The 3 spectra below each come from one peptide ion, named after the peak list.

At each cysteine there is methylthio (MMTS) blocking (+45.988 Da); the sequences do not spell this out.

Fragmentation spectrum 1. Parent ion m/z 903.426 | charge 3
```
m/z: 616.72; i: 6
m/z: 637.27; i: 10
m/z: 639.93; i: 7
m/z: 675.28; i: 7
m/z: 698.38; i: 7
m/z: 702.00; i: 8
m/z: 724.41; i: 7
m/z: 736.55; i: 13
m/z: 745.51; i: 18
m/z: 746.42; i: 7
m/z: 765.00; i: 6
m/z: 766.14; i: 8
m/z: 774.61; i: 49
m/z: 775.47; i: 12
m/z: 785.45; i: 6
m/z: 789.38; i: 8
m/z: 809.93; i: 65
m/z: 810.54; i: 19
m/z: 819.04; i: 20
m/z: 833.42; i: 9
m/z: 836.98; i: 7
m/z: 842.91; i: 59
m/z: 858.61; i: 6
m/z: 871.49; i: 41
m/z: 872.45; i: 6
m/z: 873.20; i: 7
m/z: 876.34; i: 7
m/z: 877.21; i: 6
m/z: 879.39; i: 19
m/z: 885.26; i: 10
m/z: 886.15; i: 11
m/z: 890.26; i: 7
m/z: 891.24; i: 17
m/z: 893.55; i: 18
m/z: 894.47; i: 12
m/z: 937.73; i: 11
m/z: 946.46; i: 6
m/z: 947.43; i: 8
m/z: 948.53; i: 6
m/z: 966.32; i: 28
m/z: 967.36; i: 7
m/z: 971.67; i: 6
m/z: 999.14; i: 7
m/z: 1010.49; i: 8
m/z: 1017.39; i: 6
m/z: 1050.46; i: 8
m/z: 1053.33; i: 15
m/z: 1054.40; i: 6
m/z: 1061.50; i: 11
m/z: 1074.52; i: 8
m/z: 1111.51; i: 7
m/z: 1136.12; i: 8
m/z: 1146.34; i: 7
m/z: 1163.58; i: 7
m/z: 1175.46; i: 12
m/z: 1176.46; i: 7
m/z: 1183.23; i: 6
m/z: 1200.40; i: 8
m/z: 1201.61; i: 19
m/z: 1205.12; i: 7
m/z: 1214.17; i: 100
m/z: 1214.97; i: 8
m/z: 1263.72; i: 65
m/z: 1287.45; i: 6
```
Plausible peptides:
- YAAPAYSPAVGIASTSFSSPHSNYVY isolated at M+1, probability 90%
Mods: none
Chemical formula: C125H175N29O39
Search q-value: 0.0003
Residues whose order the peaks leave open: Y1-A3, P4-Y6, P8-A13, S14-T15, P20-Y24
Peak annotations:
```
m/z: 616.72; i: 6; assignment: b13++
m/z: 637.27; i: 10; assignment: b6
m/z: 639.93; i: 7; assignment: n/a
m/z: 675.28; i: 7; assignment: n/a
m/z: 698.38; i: 7; assignment: n/a
m/z: 702.00; i: 8; assignment: n/a
m/z: 724.41; i: 7; assignment: b7
m/z: 736.55; i: 13; assignment: n/a
m/z: 745.51; i: 18; assignment: b16-H2O++
m/z: 746.42; i: 7; assignment: n/a
m/z: 765.00; i: 6; assignment: n/a
m/z: 766.14; i: 8; assignment: n/a
m/z: 774.61; i: 49; assignment: n/a
m/z: 775.47; i: 12; assignment: n/a
m/z: 785.45; i: 6; assignment: n/a
m/z: 789.38; i: 8; assignment: n/a
m/z: 809.93; i: 65; assignment: n/a
m/z: 810.54; i: 19; assignment: n/a
m/z: 819.04; i: 20; assignment: b17-H2O++
m/z: 833.42; i: 9; assignment: n/a
m/z: 836.98; i: 7; assignment: n/a
m/z: 842.91; i: 59; assignment: n/a
m/z: 858.61; i: 6; assignment: n/a
m/z: 871.49; i: 41; assignment: b18++
m/z: 872.45; i: 6; assignment: n/a
m/z: 873.20; i: 7; assignment: n/a
m/z: 876.34; i: 7; assignment: n/a
m/z: 877.21; i: 6; assignment: n/a
m/z: 879.39; i: 19; assignment: y7
m/z: 885.26; i: 10; assignment: n/a
m/z: 886.15; i: 11; assignment: n/a
m/z: 890.26; i: 7; assignment: n/a
m/z: 891.24; i: 17; assignment: n/a
m/z: 893.55; i: 18; assignment: n/a
m/z: 894.47; i: 12; assignment: n/a
m/z: 937.73; i: 11; assignment: n/a
m/z: 946.46; i: 6; assignment: n/a
m/z: 947.43; i: 8; assignment: n/a
m/z: 948.53; i: 6; assignment: n/a
m/z: 966.32; i: 28; assignment: y8
m/z: 967.36; i: 7; assignment: y8 iso1
m/z: 971.67; i: 6; assignment: n/a
m/z: 999.14; i: 7; assignment: n/a
m/z: 1010.49; i: 8; assignment: n/a
m/z: 1017.39; i: 6; assignment: n/a
m/z: 1050.46; i: 8; assignment: n/a
m/z: 1053.33; i: 15; assignment: y9
m/z: 1054.40; i: 6; assignment: y9 iso1
m/z: 1061.50; i: 11; assignment: n/a
m/z: 1074.52; i: 8; assignment: n/a
m/z: 1111.51; i: 7; assignment: n/a
m/z: 1136.12; i: 8; assignment: n/a
m/z: 1146.34; i: 7; assignment: n/a
m/z: 1163.58; i: 7; assignment: n/a
m/z: 1175.46; i: 12; assignment: n/a
m/z: 1176.46; i: 7; assignment: n/a
m/z: 1183.23; i: 6; assignment: n/a
m/z: 1200.40; i: 8; assignment: y10
m/z: 1201.61; i: 19; assignment: y23++
m/z: 1205.12; i: 7; assignment: n/a
m/z: 1214.17; i: 100; assignment: b24++
m/z: 1214.97; i: 8; assignment: n/a
m/z: 1263.72; i: 65; assignment: b25++
m/z: 1287.45; i: 6; assignment: y11
```

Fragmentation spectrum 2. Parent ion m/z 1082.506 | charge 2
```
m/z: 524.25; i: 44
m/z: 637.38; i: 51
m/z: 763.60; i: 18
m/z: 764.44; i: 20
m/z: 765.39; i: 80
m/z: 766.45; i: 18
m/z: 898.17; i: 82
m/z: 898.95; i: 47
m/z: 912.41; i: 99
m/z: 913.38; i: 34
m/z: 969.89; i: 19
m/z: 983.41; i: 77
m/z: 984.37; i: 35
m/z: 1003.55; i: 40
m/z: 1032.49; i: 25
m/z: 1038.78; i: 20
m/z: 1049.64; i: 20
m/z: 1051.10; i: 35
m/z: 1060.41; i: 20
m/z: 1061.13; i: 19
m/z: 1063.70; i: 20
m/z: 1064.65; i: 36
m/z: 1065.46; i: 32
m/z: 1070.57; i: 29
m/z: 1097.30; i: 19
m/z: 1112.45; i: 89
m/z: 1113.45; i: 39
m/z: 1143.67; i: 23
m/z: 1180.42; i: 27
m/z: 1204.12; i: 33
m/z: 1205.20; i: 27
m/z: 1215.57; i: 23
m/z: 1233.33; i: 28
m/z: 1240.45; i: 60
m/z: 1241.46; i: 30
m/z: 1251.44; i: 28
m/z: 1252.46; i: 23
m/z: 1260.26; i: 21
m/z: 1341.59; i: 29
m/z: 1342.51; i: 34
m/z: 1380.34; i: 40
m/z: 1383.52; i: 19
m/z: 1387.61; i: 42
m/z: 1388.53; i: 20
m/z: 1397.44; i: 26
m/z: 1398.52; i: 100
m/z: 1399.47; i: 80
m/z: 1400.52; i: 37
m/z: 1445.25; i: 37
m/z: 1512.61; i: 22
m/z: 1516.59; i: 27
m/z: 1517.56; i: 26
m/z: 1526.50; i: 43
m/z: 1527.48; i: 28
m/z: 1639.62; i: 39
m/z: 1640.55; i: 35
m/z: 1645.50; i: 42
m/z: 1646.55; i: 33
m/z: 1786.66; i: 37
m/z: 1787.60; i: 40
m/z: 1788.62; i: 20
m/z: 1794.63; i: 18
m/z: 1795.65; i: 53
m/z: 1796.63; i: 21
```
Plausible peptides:
- VMTSVEEFQEAFQLFDSR isolated at M+1, probability 99%
Mods: none
Chemical formula: C96H143N23O32S
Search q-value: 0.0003
Residues whose order the peaks leave open: M2-V5, D16-R18
Peak annotations:
```
m/z: 524.25; i: 44; assignment: y4
m/z: 637.38; i: 51; assignment: y5
m/z: 763.60; i: 18; assignment: n/a
m/z: 764.44; i: 20; assignment: n/a
m/z: 765.39; i: 80; assignment: y6
m/z: 766.45; i: 18; assignment: y6 iso1
m/z: 898.17; i: 82; assignment: n/a
m/z: 898.95; i: 47; assignment: n/a
m/z: 912.41; i: 99; assignment: y7
m/z: 913.38; i: 34; assignment: y7 iso1
m/z: 969.89; i: 19; assignment: n/a
m/z: 983.41; i: 77; assignment: y8
m/z: 984.37; i: 35; assignment: y8 iso1
m/z: 1003.55; i: 40; assignment: n/a
m/z: 1032.49; i: 25; assignment: y17++
m/z: 1038.78; i: 20; assignment: n/a
m/z: 1049.64; i: 20; assignment: n/a
m/z: 1051.10; i: 35; assignment: n/a
m/z: 1060.41; i: 20; assignment: n/a
m/z: 1061.13; i: 19; assignment: n/a
m/z: 1063.70; i: 20; assignment: n/a
m/z: 1064.65; i: 36; assignment: n/a
m/z: 1065.46; i: 32; assignment: n/a
m/z: 1070.57; i: 29; assignment: n/a
m/z: 1097.30; i: 19; assignment: n/a
m/z: 1112.45; i: 89; assignment: y9
m/z: 1113.45; i: 39; assignment: y9 iso1
m/z: 1143.67; i: 23; assignment: n/a
m/z: 1180.42; i: 27; assignment: b10
m/z: 1204.12; i: 33; assignment: n/a
m/z: 1205.20; i: 27; assignment: n/a
m/z: 1215.57; i: 23; assignment: n/a
m/z: 1233.33; i: 28; assignment: b11-H2O
m/z: 1240.45; i: 60; assignment: y10
m/z: 1241.46; i: 30; assignment: y10 iso1
m/z: 1251.44; i: 28; assignment: b11
m/z: 1252.46; i: 23; assignment: b11 iso1
m/z: 1260.26; i: 21; assignment: n/a
m/z: 1341.59; i: 29; assignment: n/a
m/z: 1342.51; i: 34; assignment: n/a
m/z: 1380.34; i: 40; assignment: n/a
m/z: 1383.52; i: 19; assignment: n/a
m/z: 1387.61; i: 42; assignment: y11
m/z: 1388.53; i: 20; assignment: y11 iso1
m/z: 1397.44; i: 26; assignment: n/a
m/z: 1398.52; i: 100; assignment: b12
m/z: 1399.47; i: 80; assignment: b12 iso1
m/z: 1400.52; i: 37; assignment: n/a
m/z: 1445.25; i: 37; assignment: n/a
m/z: 1512.61; i: 22; assignment: n/a
m/z: 1516.59; i: 27; assignment: y12
m/z: 1517.56; i: 26; assignment: y12 iso1
m/z: 1526.50; i: 43; assignment: b13
m/z: 1527.48; i: 28; assignment: b13 iso1
m/z: 1639.62; i: 39; assignment: b14
m/z: 1640.55; i: 35; assignment: b14 iso1
m/z: 1645.50; i: 42; assignment: y13
m/z: 1646.55; i: 33; assignment: y13 iso1
m/z: 1786.66; i: 37; assignment: b15
m/z: 1787.60; i: 40; assignment: b15 iso1
m/z: 1788.62; i: 20; assignment: n/a
m/z: 1794.63; i: 18; assignment: n/a
m/z: 1795.65; i: 53; assignment: n/a
m/z: 1796.63; i: 21; assignment: n/a
```

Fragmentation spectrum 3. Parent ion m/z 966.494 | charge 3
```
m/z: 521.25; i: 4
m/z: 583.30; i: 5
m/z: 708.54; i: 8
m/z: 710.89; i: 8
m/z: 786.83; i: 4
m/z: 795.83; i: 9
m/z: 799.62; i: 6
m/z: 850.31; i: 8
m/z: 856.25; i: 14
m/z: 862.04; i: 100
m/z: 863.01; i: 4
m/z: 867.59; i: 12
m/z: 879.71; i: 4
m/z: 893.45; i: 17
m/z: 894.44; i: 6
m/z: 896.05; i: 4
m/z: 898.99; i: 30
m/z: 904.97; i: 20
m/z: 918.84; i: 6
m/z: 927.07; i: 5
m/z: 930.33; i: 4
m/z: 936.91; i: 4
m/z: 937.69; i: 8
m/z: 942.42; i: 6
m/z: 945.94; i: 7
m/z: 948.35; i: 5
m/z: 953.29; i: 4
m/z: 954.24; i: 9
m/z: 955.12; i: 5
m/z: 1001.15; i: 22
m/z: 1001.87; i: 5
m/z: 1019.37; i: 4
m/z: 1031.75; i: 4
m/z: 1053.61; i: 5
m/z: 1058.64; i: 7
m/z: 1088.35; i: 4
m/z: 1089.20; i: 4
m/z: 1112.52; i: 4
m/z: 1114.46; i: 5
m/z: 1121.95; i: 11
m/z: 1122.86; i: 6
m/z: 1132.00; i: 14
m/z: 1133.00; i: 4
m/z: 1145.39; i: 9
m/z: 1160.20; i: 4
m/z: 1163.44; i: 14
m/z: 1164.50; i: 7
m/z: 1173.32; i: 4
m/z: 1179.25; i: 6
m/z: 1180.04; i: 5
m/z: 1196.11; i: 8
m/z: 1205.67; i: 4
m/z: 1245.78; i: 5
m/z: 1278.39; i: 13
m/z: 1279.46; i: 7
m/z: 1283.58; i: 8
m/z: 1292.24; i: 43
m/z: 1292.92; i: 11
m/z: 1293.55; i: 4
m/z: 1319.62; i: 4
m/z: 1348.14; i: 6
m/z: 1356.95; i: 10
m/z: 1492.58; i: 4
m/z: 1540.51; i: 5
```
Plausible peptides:
- AIEPELQDKSPVSSHDGSTNGLINFIK isolated at M+1, probability 99%
Mods: none
Chemical formula: C126H202N34O44
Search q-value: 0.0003
Residues whose order the peaks leave open: A1-I2, P4-E5, L6-Q7, K9-S10, P11-V12, S18-L22, F25-K27
Peak annotations:
```
m/z: 521.25; i: 4; assignment: y4
m/z: 583.30; i: 5; assignment: n/a
m/z: 708.54; i: 8; assignment: y13++
m/z: 710.89; i: 8; assignment: n/a
m/z: 786.83; i: 4; assignment: n/a
m/z: 795.83; i: 9; assignment: y15++
m/z: 799.62; i: 6; assignment: n/a
m/z: 850.31; i: 8; assignment: n/a
m/z: 856.25; i: 14; assignment: n/a
m/z: 862.04; i: 100; assignment: y24+++
m/z: 863.01; i: 4; assignment: n/a
m/z: 867.59; i: 12; assignment: b16++
m/z: 879.71; i: 4; assignment: n/a
m/z: 893.45; i: 17; assignment: y17++
m/z: 894.44; i: 6; assignment: n/a
m/z: 896.05; i: 4; assignment: b17++
m/z: 898.99; i: 30; assignment: y25-H2O+++
m/z: 904.97; i: 20; assignment: y25+++
m/z: 918.84; i: 6; assignment: n/a
m/z: 927.07; i: 5; assignment: n/a
m/z: 930.33; i: 4; assignment: n/a
m/z: 936.91; i: 4; assignment: n/a
m/z: 937.69; i: 8; assignment: n/a
m/z: 942.42; i: 6; assignment: n/a
m/z: 945.94; i: 7; assignment: n/a
m/z: 948.35; i: 5; assignment: n/a
m/z: 953.29; i: 4; assignment: n/a
m/z: 954.24; i: 9; assignment: n/a
m/z: 955.12; i: 5; assignment: n/a
m/z: 1001.15; i: 22; assignment: y19++
m/z: 1001.87; i: 5; assignment: n/a
m/z: 1019.37; i: 4; assignment: n/a
m/z: 1031.75; i: 4; assignment: n/a
m/z: 1053.61; i: 5; assignment: n/a
m/z: 1058.64; i: 7; assignment: y20++
m/z: 1088.35; i: 4; assignment: n/a
m/z: 1089.20; i: 4; assignment: n/a
m/z: 1112.52; i: 4; assignment: n/a
m/z: 1114.46; i: 5; assignment: n/a
m/z: 1121.95; i: 11; assignment: n/a
m/z: 1122.86; i: 6; assignment: n/a
m/z: 1132.00; i: 14; assignment: b22++
m/z: 1133.00; i: 4; assignment: n/a
m/z: 1145.39; i: 9; assignment: n/a
m/z: 1160.20; i: 4; assignment: n/a
m/z: 1163.44; i: 14; assignment: y11
m/z: 1164.50; i: 7; assignment: y11 iso1
m/z: 1173.32; i: 4; assignment: n/a
m/z: 1179.25; i: 6; assignment: y22++
m/z: 1180.04; i: 5; assignment: n/a
m/z: 1196.11; i: 8; assignment: n/a
m/z: 1205.67; i: 4; assignment: n/a
m/z: 1245.78; i: 5; assignment: b24++
m/z: 1278.39; i: 13; assignment: y12
m/z: 1279.46; i: 7; assignment: y12 iso1
m/z: 1283.58; i: 8; assignment: n/a
m/z: 1292.24; i: 43; assignment: y24++
m/z: 1292.92; i: 11; assignment: n/a
m/z: 1293.55; i: 4; assignment: n/a
m/z: 1319.62; i: 4; assignment: n/a
m/z: 1348.14; i: 6; assignment: n/a
m/z: 1356.95; i: 10; assignment: y25++
m/z: 1492.58; i: 4; assignment: n/a
m/z: 1540.51; i: 5; assignment: n/a
```

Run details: The sample was obtained from Bemisia tabaci. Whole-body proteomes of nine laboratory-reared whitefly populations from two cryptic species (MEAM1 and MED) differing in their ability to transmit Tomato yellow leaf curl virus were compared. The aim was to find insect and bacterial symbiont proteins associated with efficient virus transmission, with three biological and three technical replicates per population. The sample: material: whole adult insects; medium: cotton seedlings. The sample was digested using trypsin. Source instrument: LTQ Orbitrap Velos. Expect fragment mass errors of up to 0.5 m/z.